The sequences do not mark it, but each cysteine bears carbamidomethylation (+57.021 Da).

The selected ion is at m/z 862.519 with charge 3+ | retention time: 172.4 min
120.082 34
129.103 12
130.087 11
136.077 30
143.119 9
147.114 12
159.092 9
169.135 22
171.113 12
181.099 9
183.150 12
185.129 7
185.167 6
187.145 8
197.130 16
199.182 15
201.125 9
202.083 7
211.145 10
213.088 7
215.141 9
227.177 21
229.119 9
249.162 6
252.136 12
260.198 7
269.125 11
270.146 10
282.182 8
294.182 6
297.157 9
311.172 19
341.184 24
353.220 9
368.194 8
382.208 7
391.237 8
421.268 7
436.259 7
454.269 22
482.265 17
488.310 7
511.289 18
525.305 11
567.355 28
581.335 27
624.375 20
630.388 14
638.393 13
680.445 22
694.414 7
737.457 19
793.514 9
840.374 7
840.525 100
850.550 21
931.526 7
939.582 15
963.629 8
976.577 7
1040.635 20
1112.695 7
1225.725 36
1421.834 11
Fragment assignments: 147.114 (y1); 260.198 (y2); 488.310 (y4); 630.388 (y6); 840.525 (y8); 939.582 (y9); 1040.635 (y10); 1225.725 (y12); 1421.834 (y14); 171.113 (b2); 511.289 (b6); 624.375 (b7); 737.457 (b8); 850.550 (b9); 963.629 (b10); 129.103 (y1-H2O); 130.087 (y1-NH3); 143.119 (a2); 252.136 (APT-H2O internal); 270.146 (APT internal); 282.182 (PIA internal); 311.172 (NPV internal); 341.184 (APTA internal); 353.220 (PIAA internal); 382.208 (PVNA internal); 454.269 (PTAAI internal); 482.265 (PIAAE internal); 567.355 (PTAAIL internal); 581.335 (PIAAEV internal)
Sequence: VAPTAAILIISNPVNATVPIAAEVLK
Estimated confidence: 99%
PTMs: none; Chemical formula: C119H205N29O34; Monoisotopic mass: 2584.5204 Da; Protein match: Malate dehydrogenase (MDH1-3, Q5A5S6); Position in protein: 113-138; Species: Candida albicans; Neutral mass: 2584.535 Da; Order not shown by the fragments: V1-A2, P3-A6, S11-N12, P13-V14, N15-A16, P19-I20, E23-V24

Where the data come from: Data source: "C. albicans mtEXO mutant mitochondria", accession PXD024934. The sample under study is from Candida albicans. The digest was prepared with trypsin. The measurements used LTQ Orbitrap Elite as the mass spectrometer and HCD for fragmentation.